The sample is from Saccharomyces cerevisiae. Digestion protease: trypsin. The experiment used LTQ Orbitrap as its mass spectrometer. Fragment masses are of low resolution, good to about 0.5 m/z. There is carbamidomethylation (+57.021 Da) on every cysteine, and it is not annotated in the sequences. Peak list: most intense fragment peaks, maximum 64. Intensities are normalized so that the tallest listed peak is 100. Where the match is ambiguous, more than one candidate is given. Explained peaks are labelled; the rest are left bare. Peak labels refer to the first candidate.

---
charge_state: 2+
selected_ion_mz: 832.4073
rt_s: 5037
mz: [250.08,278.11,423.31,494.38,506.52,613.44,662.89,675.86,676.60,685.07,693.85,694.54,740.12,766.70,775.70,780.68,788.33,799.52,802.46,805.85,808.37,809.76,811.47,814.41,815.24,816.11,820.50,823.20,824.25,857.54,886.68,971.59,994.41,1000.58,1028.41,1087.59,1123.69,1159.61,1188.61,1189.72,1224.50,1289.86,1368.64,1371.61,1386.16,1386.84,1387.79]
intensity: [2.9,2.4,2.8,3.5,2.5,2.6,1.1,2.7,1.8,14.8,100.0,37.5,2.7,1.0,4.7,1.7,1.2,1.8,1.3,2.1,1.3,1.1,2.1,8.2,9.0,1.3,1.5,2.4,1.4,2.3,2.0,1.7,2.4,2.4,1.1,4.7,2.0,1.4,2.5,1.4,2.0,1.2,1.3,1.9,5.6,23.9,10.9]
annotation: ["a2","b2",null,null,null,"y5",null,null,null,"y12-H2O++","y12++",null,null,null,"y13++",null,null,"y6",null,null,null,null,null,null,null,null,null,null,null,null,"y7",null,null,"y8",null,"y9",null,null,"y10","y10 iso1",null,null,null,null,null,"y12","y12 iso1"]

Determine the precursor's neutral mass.
1662.800 Da, found by subtracting 1.00728 from the m/z and multiplying the difference by 2.

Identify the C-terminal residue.
K (lysine).

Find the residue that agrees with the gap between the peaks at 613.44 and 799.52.
The gap is 186.08, which matches tryptophan (W), residue mass 186.08.

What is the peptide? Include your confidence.
NYPTTSNSWLAFEK[+6.0201] (confidence 99%)

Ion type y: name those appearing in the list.
y5, y6, y7, y8, y9, y10, y12 and y13.

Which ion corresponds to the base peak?
mz=693.85; ion=y12++; description=the last 12 residues (PTTSNSWLAFEK), charge 2+

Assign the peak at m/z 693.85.
m/z 693.85 = y12++; the last 12 residues (PTTSNSWLAFEK), charge 2+.